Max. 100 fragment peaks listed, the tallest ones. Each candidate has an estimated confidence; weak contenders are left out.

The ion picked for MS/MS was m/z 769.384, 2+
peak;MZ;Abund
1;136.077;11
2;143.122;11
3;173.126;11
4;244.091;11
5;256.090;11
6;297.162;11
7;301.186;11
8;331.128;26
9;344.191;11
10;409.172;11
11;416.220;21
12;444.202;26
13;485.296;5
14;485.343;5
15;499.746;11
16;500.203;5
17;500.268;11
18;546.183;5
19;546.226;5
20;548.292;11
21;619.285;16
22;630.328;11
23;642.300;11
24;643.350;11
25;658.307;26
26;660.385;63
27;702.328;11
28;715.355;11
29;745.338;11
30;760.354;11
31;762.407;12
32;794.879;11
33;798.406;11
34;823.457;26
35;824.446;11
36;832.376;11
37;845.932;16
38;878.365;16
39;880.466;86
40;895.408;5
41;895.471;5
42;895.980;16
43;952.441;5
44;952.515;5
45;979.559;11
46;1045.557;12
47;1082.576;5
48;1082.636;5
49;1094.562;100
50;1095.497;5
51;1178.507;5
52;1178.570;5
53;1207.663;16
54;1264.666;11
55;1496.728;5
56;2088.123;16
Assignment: DSAGIDVGYPIFGAR
Confidence: probable, 90%
Modified residues: none; Share of listed intensity explained: 49%; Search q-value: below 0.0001
Peaks accounted for:
  136.077 imm. Y
  256.090 b3-H2O
  331.128 b4
  444.202 b5
  643.350 y6-NH3
  658.307 b7
  660.385 y6
  823.457 y7
  880.466 y8
  1094.562 y10
  1207.663 y11
  1264.666 y12

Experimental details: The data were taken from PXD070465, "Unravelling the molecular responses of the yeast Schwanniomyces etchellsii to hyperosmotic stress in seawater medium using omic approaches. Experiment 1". Schwanniomyces etchellsii was grown in freshwater-based (YPD) or seawater-based (SW-YPD) medium and sampled at different growth stages. Proteomes were compared to find molecular features behind its halotolerance. Sample details: organism: Schwanniomyces etchellsii; strain: CECT 11406; material: yeast cells. Enzyme used for proteolysis: trypsin. The instrument used was TripleTOF 6600+.